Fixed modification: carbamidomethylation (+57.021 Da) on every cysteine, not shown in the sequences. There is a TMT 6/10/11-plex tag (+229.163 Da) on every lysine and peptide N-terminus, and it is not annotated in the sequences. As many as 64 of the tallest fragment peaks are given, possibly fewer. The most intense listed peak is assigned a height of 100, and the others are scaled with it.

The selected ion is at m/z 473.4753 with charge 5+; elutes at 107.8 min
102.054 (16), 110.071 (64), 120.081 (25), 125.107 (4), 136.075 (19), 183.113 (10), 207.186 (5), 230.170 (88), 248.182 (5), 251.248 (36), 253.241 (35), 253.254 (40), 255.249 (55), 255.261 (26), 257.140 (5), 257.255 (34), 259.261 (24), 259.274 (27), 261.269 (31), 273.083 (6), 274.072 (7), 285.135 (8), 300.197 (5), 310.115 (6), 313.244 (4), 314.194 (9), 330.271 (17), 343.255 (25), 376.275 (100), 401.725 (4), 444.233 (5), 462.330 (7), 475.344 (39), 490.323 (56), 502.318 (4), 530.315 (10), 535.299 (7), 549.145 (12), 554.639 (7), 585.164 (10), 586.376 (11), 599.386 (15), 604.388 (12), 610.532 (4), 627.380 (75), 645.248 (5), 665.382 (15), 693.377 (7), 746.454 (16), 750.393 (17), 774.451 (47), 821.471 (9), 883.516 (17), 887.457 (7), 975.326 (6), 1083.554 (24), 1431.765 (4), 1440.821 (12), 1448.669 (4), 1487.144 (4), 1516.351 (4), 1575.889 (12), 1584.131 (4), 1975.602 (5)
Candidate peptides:
1. LFHFHGDKYGVEVK - 0.99
PTMs: only the fixed ones | Theoretical neutral mass: 2362.3406 Da | Error: -0.2 ppm | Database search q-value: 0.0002 | Neutral mass: 2362.340 Da | Order not fixed by the main ion series: H5-D7, G10-V11
Labelled peaks: 376.275 y(1); 230.170 cleaved tag; 627.380 b(3); 110.071 immonium H; 490.323 b(2); 774.451 b(4); 475.344 y(2); 343.255 b(1); 120.081 immonium F; 1083.554 b(7); 136.075 immonium Y; 746.454 a(4); 102.054 immonium E; 599.386 a(3); 604.388 y(3); 1440.821 b(8); 586.376 y(3)-H2O; 530.315 internal GDK; 314.194 b(3)²⁺; 285.135 internal FH; 693.377 internal GDKY; 462.330 a(2); 535.299 b(9)³⁺; 310.115 internal HGD; 257.140 internal FH-CO

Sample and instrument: The origin of the sample is Mytilus galloprovincialis. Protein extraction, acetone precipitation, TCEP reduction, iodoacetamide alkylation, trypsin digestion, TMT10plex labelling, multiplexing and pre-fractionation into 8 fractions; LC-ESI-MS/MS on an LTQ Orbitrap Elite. Conditions of this sample: material: oocytes; multiplexed conditions: seawater control, DMSO 1.5 M, ethylene glycol 1.5 M, each cryoprotectant with flash freezing or monitored slow freezing; fraction: 7. The proteins were cleaved with trypsin. These spectra were measured on LTQ Orbitrap Elite.